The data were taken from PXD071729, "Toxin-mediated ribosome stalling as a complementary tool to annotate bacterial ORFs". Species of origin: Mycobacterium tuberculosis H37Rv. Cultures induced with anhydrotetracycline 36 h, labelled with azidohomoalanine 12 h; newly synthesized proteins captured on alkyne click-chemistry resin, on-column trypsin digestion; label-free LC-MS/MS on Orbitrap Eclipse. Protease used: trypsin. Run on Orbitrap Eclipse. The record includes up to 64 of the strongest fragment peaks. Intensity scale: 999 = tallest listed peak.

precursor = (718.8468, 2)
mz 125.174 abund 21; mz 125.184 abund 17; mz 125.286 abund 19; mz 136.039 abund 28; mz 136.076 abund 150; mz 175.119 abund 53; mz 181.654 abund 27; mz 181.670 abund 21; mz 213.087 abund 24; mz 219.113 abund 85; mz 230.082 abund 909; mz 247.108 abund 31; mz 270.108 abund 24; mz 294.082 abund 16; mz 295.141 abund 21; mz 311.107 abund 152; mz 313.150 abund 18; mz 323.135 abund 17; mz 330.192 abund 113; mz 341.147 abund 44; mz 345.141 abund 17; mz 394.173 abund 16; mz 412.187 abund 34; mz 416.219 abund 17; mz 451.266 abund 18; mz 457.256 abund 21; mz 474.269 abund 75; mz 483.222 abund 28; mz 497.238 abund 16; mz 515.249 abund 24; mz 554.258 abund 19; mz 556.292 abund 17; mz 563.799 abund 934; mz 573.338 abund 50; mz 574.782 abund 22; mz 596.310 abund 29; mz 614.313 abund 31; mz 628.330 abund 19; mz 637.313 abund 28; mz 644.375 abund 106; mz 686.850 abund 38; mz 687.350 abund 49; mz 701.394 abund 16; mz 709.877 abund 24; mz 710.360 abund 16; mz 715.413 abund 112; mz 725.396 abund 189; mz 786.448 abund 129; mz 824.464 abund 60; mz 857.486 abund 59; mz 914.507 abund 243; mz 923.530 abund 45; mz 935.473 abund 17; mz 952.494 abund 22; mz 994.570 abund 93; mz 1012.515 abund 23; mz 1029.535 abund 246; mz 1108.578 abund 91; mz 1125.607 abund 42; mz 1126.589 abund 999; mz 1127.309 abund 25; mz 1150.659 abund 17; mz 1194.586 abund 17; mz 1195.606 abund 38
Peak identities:
* 136.076 = Y immonium
* 175.119 = y1
* 213.087 = internal PN[Deamidated]
* 247.108 = b2-CH4SO
* 270.108 = internal PN[Deamidated]G
* 311.107 = b2
* 341.147 = internal PN[Deamidated]GA
* 412.187 = internal PN[Deamidated]GAA
* 474.269 = y4
* 483.222 = internal PN[Deamidated]GAAA
* 563.799 = y12++
* 573.338 = y5
* 637.313 = y13++
* 644.375 = y6
* 686.850 = precursor-CH4SO++
* 687.350 = precursor-CH4SO++ M+1
* 715.413 = y7
* 786.448 = y8
* 857.486 = y9
* 914.507 = y10
* 1012.515 = y11-NH3
* 1029.535 = y11
* 1108.578 = y12-H2O
* 1126.589 = y12
Likeliest peptide: YM[Oxidation]PN[Deamidated]GAAAAVGLER, 99%
Molecular formula: C61H97N17O21S
Monoisotopic mass: 1435.6766 Da
Share of listed intensity explained: 63%
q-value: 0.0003
Protein's organism: Mycobacterium tuberculosis
Order not fixed by the main ion series: G11-E13